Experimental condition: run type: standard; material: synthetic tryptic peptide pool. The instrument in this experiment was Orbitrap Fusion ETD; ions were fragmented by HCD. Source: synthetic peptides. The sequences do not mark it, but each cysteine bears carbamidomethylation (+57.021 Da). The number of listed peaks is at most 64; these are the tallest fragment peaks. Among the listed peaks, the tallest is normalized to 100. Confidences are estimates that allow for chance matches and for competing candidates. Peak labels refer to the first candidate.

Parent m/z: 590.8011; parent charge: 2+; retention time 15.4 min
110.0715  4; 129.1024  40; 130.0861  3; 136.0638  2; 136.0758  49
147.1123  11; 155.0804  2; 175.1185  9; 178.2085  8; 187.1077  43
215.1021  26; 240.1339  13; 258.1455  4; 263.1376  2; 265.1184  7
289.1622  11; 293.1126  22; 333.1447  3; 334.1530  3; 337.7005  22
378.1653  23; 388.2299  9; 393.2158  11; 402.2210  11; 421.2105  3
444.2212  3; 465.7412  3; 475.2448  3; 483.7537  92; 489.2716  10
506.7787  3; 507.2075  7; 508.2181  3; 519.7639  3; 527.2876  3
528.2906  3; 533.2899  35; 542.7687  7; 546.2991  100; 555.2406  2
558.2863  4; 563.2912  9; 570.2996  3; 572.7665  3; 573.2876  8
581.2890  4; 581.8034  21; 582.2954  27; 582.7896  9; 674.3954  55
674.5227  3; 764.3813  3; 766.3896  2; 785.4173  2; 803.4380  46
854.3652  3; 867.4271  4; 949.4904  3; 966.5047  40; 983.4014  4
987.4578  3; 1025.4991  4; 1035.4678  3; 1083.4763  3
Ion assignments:
y1 175.12
y3 289.16
y4 388.23
y5 489.27
y6 546.30
y7 674.40
y7++ 337.70
y8 803.44
y8++ 402.22
y9 966.50
y9++ 483.75
y10++ 533.29
b2 215.10
b3 378.17
b4 507.21
y6-H2O 528.29
y8-H2O 785.42
y8-H2O++ 393.22
a2 187.11
precursor-H2O++ 581.80
precursor-NH3++ 582.30
internal-EK-H2O 240.13
internal-EK 258.15
internal-VY 263.14
internal-YE-CO 265.12
internal-YE 293.11
internal-YEK 421.21
immonium Y 136.08
b4 13C 508.22
precursor-NH3++ 13C 582.79
Putative peptide: DVYEKGTVGGR (99%)
Formula: C50H81N15O18; Calculated mass: 1179.5884 Da; Mass error: -0.6 ppm; Share of listed intensity explained: 81%; Backbone bonds with an ion: 9 of 10; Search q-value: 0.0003; Precursor neutral mass: 1179.588 Da; Peptide ends: one end was not made by the enzyme; Residues whose order the peaks leave open: none